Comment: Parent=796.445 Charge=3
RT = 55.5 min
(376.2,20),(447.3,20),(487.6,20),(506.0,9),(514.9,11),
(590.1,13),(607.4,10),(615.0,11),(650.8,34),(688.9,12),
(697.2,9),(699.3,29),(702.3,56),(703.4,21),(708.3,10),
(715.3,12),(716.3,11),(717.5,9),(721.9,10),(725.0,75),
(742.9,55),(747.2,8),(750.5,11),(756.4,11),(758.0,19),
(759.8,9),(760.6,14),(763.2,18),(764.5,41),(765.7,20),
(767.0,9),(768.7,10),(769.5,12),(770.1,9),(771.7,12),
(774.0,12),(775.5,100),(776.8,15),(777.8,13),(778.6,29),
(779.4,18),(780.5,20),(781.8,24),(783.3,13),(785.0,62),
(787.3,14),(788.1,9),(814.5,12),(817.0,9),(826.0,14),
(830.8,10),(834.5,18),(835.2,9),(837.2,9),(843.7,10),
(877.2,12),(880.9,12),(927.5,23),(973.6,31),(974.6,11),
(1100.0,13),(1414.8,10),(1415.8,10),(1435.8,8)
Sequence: [TMT6plex]-VTDK[Acetyl]VLTANSNPSSPSAAK[TMT6plex]
P(correct): 99%
Other contenders: n/a
Modified residues: a TMT 6/10/11-plex tag on the N-terminus, acetylation on K4 and a TMT 6/10/11-plex tag on K19
Chemical formula: C97[13C]8H177N25[15N]2O35
Explained intensity: 30%
Bonds covered: 11 of 18
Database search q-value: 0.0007
Species: Homo sapiens
Observed mass: 2386.313 Da
Residues the ladder does not order: V1-K4, A8-N9, P15-A17
Ions assigned: {"y1": 376.2, "y2": 447.3, "y5": 702.3, "y8": 973.6, "y14^2": 787.3, "y15^2": 837.2, "b4": 715.3, "b5": 814.5, "b6": 927.5, "b7^2": 514.9, "b9^2": 607.4, "b10^2": 650.8, "b11": 1414.8, "b11^2": 708.3, "b12^2": 756.4, "b14^2": 843.7, "y13-H2O^2": 721.9, "b14-H2O^2": 834.5, "y5 13C": 703.4, "y8 13C": 974.6, "b11 13C": 1415.8}

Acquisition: Sampled organism(s): Homo sapiens. The sample: material: cells; health: high grade serous ovarian cancer; extract: acetyl-lysine peptide enrichment (acetylome); multiplexed conditions: cell line pairs (platinum-sensitive and resistant), carboplatin 8 h, 24 h or vehicle, plus bridge channel. For digestion, trypsin was used. Instrument and fragmentation method: Orbitrap Fusion, CID. Fragment masses are of low resolution, good to about 0.5 m/z.